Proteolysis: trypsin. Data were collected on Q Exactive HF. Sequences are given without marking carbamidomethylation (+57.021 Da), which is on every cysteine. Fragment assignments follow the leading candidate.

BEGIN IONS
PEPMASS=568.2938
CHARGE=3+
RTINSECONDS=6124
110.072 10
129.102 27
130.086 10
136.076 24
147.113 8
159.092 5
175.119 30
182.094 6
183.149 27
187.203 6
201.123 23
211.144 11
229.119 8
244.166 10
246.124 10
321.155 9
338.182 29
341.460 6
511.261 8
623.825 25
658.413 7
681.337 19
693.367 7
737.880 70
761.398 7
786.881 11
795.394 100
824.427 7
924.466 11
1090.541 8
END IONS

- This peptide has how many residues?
  Residue count: 14.

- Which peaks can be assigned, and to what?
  {"795.39": "y13(2+)", "737.88": "y12(2+)", "175.12": "y1", "623.83": "y10(2+)", "136.08": "Y immonium", "201.12": "a2", "681.34": "y11(2+)", "786.88": "y13-NH3(2+)", "229.12": "b2", "1090.54": "y9", "824.43": "b7", "693.37": "y6", "159.09": "W immonium"}

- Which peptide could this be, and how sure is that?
  IDIDRPNWNYVAAR 0.99